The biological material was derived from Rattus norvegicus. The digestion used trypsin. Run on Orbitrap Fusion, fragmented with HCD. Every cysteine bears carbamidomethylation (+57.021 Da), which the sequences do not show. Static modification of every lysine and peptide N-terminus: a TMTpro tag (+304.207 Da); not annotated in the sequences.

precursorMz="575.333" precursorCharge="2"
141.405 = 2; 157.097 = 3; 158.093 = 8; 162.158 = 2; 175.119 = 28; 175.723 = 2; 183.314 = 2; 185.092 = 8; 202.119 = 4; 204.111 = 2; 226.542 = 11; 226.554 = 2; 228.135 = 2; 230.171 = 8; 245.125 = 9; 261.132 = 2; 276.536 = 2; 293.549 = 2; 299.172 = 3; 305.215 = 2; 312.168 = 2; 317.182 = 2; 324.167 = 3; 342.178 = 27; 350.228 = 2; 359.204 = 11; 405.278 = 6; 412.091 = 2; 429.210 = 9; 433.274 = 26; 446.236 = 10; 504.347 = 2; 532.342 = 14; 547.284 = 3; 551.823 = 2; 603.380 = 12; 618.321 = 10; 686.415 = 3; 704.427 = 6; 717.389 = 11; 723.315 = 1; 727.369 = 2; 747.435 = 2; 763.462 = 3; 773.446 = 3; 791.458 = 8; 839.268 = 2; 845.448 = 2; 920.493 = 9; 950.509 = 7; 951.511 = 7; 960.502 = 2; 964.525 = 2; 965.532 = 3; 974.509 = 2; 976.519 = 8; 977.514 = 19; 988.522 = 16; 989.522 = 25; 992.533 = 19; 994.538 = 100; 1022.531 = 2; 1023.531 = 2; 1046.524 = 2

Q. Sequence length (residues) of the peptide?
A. It contains 8 residues.

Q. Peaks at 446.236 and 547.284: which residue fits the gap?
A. It works out to 101.048, which fits threonine (T) (residue mass 101.048).

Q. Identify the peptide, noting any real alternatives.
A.
1. QVATSPSR | very high, 99%

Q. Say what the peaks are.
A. 157.10 = internal-SP-CO, 158.09 = y1-NH3, 175.12 = y1, 185.09 = internal-SP, 245.13 = y2-NH3, 305.22 = cleaved tag, 342.18 = y3-NH3, 359.20 = y3, 405.28 = a1, 429.21 = y4-NH3, 433.27 = b1, 446.24 = y4, 504.35 = a2, 532.34 = b2, 547.28 = y5, 603.38 = b3, 618.32 = y6, 686.42 = b4-H2O, 704.43 = b4, 717.39 = y7, 763.46 = a5, 773.45 = b5-H2O, 791.46 = b5

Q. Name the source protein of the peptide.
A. Immunoglobulin superfamily member 8 (Igsf8, A0A8I6ANQ3), residues 214 to 221.

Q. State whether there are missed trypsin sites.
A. It has none.

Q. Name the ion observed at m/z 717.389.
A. m/z 717.389 is due to y7, that is, the last 7 residues (VATSPSR), charge 1+.